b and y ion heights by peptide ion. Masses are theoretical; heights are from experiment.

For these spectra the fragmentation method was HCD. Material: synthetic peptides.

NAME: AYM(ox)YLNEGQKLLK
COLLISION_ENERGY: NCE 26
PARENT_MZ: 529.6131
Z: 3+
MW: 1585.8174
Mass	norm. int.	annotation
147.113	10	y1
235.108	18	b2
260.197	3	y2
343.732	4	y6 2+
373.281	1	y3
382.143	7	b3
408.253	1	y7 2+
465.274	6	y8 2+
501.376	1	y4
521.816	13	y9 2+
545.206	1	b4
603.348	42	y10 2+
676.866	100	y11 2+
686.456	5	y6
758.397	9	y12 2+
815.499	3	y7
929.541	7	y8
1042.625	3	y9
$$$$

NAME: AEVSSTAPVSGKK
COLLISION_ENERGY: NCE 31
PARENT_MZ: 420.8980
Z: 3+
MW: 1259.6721
Mass	norm. int.	annotation
147.113	20	y1
201.087	62	b2
300.155	7	b3
308.195	39	y6 2+
343.713	8	y7 2+
387.187	5	b4
394.237	7	y8 2+
419.261	46	y4
437.753	12	y9 2+
481.269	24	y10 2+
518.330	17	y5
530.803	7	y11 2+
615.382	100	y6
686.420	27	y7
787.467	20	y8
874.499	25	y9
961.531	24	y10
$$$$

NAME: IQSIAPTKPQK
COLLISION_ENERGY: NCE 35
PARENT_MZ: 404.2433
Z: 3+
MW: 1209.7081
Mass	norm. int.	annotation
147.113	44	y1
242.150	25	b2
329.182	12	b3
349.713	56	y6 2+
372.224	100	y3
385.232	21	y7 2+
485.290	8	y9 2+
500.319	9	y4
601.367	16	y5
698.420	85	y6
769.457	44	y7
882.541	9	y8
$$$$

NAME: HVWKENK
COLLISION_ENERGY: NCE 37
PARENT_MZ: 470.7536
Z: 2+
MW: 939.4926
Mass	norm. int.	annotation
147.113	89	y1
237.135	100	b2
261.156	65	y2
340.679	85	b5 2+
390.198	47	y3
423.214	15	b3
518.293	13	y4
704.373	44	y5
803.441	35	y6
$$$$

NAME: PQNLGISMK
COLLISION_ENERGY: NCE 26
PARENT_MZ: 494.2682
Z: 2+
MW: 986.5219
Mass	norm. int.	annotation
147.113	32	y1
226.119	48	b2
278.153	11	y2
340.162	18	b3
365.185	20	y3
445.742	3	y8 2+
453.246	10	b4
535.291	22	y5
623.351	5	b6
648.375	13	y6
762.418	100	y7
890.476	40	y8
$$$$

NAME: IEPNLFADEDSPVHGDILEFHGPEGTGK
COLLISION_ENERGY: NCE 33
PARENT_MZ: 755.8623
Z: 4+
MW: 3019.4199
Mass	norm. int.	annotation
147.113	41	y1
204.134	9	y2
243.134	46	b2
362.203	20	y4
391.693	28	y8 2+
465.227	28	y9 2+
531.927	28	y15 3+
588.299	29	y6
626.311	46	y18 3+
642.833	16	y12 2+
645.320	100	y7
707.668	14	y20 3+
728.857	26	y14 2+
746.010	41	y21 3+
769.689	70	y22 3+
782.379	39	y8
797.386	52	y15 2+
818.712	58	y23 3+
846.921	20	y16 2+
895.447	41	y17 2+
925.434	24	b17 2+
929.448	30	y9
938.963	28	y18 2+
996.477	21	y19 2+
1058.490	13	y10
1118.511	34	y21 2+
1154.030	52	y22 2+
1227.564	28	y23 2+
1456.707	19	y14
$$$$

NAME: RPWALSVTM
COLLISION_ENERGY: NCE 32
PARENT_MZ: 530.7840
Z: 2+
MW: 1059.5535
Mass	norm. int.	annotation
150.058	88	y1
251.106	94	y2
254.161	9	b2
356.200	8	b6 2+
456.259	18	b8 2+
511.278	11	b4
624.362	28	b5
711.394	68	b6
810.462	100	b7
911.510	46	b8
$$$$

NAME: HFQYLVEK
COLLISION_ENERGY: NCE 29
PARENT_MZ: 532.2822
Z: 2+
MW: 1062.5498
Mass	norm. int.	annotation
147.113	78	y1
276.155	60	y2
285.135	93	b2
345.174	11	b5 2+
375.224	32	y3
413.193	25	b3
488.308	14	y4
576.257	66	b4
651.371	27	y5
689.341	100	b5
779.430	59	y6
788.409	67	b6
917.452	32	b7
926.498	90	y7
$$$$

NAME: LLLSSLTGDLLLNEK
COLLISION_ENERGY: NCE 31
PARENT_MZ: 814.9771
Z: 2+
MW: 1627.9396
Mass	norm. int.	annotation
147.113	11	y1
227.175	100	b2
276.155	5	y2
340.259	18	b3
390.198	25	y3
427.292	7	b4
503.282	28	y4
514.324	7	b5
616.366	18	y5
729.451	13	y6
844.477	9	y7
900.504	6	b9
901.499	45	y8
1002.547	60	y9
1013.588	3	b10
1115.631	22	y10
1202.663	24	y11
1289.695	46	y12
1402.779	18	y13
$$$$

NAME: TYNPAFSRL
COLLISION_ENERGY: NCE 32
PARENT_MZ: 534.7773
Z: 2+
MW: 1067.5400
Mass	norm. int.	annotation
132.102	3	y1
265.118	26	b2
288.203	1	y2
345.700	20	y6 2+
375.235	8	y3
379.161	5	b3
402.722	3	y7 2+
476.214	1	b4
522.303	15	y4
547.251	1	b5
593.341	14	y5
690.393	100	y6
804.436	53	y7
967.500	1	y8
$$$$

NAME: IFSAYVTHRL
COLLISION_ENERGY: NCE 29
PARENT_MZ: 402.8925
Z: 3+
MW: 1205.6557
Mass	norm. int.	annotation
132.102	1	y1
213.135	2	y3 2+
261.160	8	b2
263.658	6	y4 2+
288.203	9	y2
313.193	8	y5 2+
348.192	1	b3
394.724	28	y6 2+
419.229	1	b4
425.262	26	y3
430.243	17	y7 2+
473.759	27	y8 2+
526.310	100	y4
538.288	5	b9 2+
547.293	13	y9 2+
582.292	1	b5
625.378	64	y5
788.441	39	y6
859.478	19	y7
946.510	11	y8
$$$$

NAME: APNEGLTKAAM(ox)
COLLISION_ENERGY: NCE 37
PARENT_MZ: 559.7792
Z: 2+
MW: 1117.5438
Mass	norm. int.	annotation
166.053	100	y1
169.097	37	b2
237.090	32	y2
283.140	15	b3
308.127	13	y3
406.219	5	b8 2+
412.183	14	b4
436.222	44	y4
441.738	6	b9 2+
469.204	4	b5
524.261	32	y10 2+
537.270	73	y5
650.354	19	y6
683.336	5	b7
707.376	53	y7
811.431	6	b8
836.418	22	y8
882.468	9	b9
950.461	33	y9
953.505	3	b10
1047.514	1	y10
$$$$

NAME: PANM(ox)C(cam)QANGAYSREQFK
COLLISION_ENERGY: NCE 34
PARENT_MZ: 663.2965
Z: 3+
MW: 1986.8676
Mass	norm. int.	annotation
147.113	100	y1
169.097	97	b2
283.140	50	b3
294.181	48	y2
543.272	31	y9 2+
699.842	34	y12 2+
779.857	49	y13 2+
794.416	35	y6
910.396	27	y15 2+
957.479	63	y7
1085.537	81	y9
1199.580	32	y10
$$$$

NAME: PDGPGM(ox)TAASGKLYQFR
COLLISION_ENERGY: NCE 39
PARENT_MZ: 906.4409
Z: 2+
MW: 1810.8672
Mass	norm. int.	annotation
175.119	66	y1
213.087	17	b2
270.108	24	b3
322.187	18	y2
450.246	18	y3
613.309	27	y4
726.393	28	y5
854.488	14	y6
911.510	34	y7
998.542	74	y8
1069.579	100	y9
1140.616	90	y10
1241.664	57	y11
$$$$